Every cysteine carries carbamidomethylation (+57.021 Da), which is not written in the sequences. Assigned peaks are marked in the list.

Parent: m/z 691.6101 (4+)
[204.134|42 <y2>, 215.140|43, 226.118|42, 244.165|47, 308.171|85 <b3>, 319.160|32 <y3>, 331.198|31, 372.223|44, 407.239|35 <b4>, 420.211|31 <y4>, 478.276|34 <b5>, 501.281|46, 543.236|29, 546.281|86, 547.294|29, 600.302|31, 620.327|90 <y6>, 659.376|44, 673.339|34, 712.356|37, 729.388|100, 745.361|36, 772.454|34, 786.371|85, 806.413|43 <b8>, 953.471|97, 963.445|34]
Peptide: AVHVAVDNFLATSKYDDIIASLTN[Deamidated]GK (90%)
Molecular formula: C123H195N31O41; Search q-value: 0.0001; Precursor neutral mass: 2762.411 Da

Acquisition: This one is from Streptococcus mutans serotype C. Sample details: material: cytoplasmic membrane; medium: Terleckyj defined medium; genotype: srtA deletion. Peptides were generated by digestion with trypsin. Measured on Q Exactive HF.